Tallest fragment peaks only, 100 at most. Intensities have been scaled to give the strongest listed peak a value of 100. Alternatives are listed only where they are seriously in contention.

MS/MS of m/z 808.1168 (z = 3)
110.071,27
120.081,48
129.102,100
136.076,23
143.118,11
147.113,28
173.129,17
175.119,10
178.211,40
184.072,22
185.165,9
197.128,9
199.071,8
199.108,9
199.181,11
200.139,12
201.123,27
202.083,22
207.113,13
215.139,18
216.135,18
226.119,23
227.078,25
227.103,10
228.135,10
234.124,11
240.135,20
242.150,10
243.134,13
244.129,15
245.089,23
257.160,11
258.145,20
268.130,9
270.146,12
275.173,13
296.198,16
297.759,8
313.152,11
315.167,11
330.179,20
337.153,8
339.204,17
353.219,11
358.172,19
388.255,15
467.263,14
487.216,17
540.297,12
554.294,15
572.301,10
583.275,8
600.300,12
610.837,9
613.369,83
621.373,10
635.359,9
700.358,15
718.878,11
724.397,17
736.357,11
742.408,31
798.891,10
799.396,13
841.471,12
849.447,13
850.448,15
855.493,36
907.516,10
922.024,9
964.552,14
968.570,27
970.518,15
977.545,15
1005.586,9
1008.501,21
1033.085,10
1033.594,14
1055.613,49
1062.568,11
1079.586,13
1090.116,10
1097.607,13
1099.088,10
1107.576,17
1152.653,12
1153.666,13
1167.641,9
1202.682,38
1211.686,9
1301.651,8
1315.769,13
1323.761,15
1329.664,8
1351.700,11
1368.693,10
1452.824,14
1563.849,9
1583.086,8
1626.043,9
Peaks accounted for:
y1 +K	147.11
y2 +Q	275.17
y3 +L	388.26
y5 +PQ	613.37
y6 +E	742.41
y7 +I	855.49
y8 +I	968.57
y9 +S	1055.61
y10 +F	1202.68
y11 +L	1315.77
y12 +H	1452.82
y17++	1033.09
b3 +[+42.0106]-SN[+0.9840]I	358.17
b4 +E	487.22
b5 +I	600.30
b7 +LK	841.47
b8 +E	970.52
b9 +H	1107.58
b9++	554.29
b10++ +L	610.84
y1-H2O	129.10
y2-H2O	257.16
y2-NH3	258.15
y6-H2O	724.40
y13-H2O	1563.85
b5-NH3	583.28
b12-H2O++	718.88
a5	572.30
a9	1079.59
int(PQL)	339.20
int(PQLQ)	467.26
imm H	110.07
imm F	120.08
y17++ iso1	1033.59
Suggested sequence: [+42.0106]-SN[+0.9840]IEILKEHLFSIIEPQLQK, very high, 99%
PTMs: acetylation on the N-terminus and deamidation on N2 | Matched intensity: 47% | Bond coverage: 15 of 19

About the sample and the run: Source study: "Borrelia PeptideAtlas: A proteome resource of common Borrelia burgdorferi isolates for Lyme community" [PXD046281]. Sample species: Borreliella burgdorferi. Sample details: run type: fraction series; strain: B31-5A4; extract: total proteome, high pH reversed-phase fractionation; fraction: fraction 12.